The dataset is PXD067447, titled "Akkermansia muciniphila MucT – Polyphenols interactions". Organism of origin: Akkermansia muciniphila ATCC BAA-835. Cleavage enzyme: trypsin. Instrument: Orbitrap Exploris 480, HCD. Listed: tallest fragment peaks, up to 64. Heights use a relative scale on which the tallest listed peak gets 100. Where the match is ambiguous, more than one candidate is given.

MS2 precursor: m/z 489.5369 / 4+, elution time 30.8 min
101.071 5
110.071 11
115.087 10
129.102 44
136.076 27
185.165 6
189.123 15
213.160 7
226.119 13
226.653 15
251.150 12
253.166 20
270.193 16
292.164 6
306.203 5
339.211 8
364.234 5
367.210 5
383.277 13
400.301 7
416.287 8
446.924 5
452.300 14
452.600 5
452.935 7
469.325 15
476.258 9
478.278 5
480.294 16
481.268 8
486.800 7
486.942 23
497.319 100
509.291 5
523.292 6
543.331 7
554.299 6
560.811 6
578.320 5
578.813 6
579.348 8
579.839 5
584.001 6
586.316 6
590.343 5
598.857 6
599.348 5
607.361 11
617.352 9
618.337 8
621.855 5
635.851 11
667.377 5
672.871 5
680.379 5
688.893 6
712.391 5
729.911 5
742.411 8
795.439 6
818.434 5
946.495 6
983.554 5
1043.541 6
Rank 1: LRLNPQIHLQYYKVLG [firm]
Matched intensity: 62%
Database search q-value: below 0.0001
Protein match: Small ribosomal subunit protein bS6 (rpsF, B2UL25)
Taxon: Akkermansia muciniphila
Order taken from the database: L1-R2, P5-Q6, K13-V14, L15-G16
Fragment matches:
m/z 101.071: Imm-Q
m/z 110.071: Imm-H
m/z 136.076: Imm-Y
m/z 185.165: int. VL-CO
m/z 189.123: y2
m/z 213.160: int. VL
m/z 226.119: int. PQ
m/z 251.150: int. IH
m/z 253.166: b2-NH3
m/z 270.193: b2
m/z 292.164: int. YK
m/z 364.234: int. IHL
m/z 383.277: b3
m/z 416.287: y4
m/z 469.325: a4
m/z 476.258: int. PQIH
m/z 478.278: b8-NH3(2+)
m/z 480.294: b4-NH3
m/z 486.942: y12(3+)
m/z 497.319: b4
m/z 543.331: b9(2+)
m/z 554.299: int. YYKV
m/z 560.811: y9(2+)
m/z 579.348: y5
m/z 607.361: b10(2+)
m/z 617.352: y10(2+)
m/z 672.871: y11-NH3(2+)
m/z 680.379: b11-NH3(2+)
m/z 688.893: b11(2+)
m/z 729.911: y12(2+)
m/z 742.411: y6
m/z 983.554: y8